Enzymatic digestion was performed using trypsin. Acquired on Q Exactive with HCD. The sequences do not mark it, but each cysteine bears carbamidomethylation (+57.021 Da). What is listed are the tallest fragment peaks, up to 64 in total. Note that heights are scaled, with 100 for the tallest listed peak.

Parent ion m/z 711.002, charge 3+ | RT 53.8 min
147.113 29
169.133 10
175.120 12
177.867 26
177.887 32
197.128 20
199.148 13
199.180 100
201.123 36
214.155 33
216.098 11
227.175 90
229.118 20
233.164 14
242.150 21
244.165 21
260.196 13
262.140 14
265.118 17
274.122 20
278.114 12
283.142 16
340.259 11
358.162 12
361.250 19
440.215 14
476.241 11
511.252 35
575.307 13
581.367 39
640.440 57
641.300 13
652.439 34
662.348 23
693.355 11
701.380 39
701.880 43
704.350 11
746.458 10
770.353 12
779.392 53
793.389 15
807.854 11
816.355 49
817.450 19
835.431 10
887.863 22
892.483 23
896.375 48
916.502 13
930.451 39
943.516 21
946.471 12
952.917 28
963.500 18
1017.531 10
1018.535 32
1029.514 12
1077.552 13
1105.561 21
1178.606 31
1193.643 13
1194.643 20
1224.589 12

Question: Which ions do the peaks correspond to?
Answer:
  147.113 y1
  260.196 y2
  662.348 y5
  793.389 y6
  930.451 y7
  1029.514 y8
  816.355 y14++
  896.375 y15++
  952.917 y16++
  227.175 b2
  340.259 b3
  807.854 y14-NH3++
  887.863 y15-NH3++
  199.180 a2

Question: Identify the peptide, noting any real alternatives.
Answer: ILLCGSDDNNVHMWDTLK
Reliability: high

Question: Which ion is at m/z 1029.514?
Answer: m/z 1029.514 corresponds to y8, i.e. the last 8 residues (VHMWDTLK), charge 1+.

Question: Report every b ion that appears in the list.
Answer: b2 and b3.

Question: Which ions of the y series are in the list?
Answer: y1, y2, y5, y6, y7, y8, y14, y15 and y16.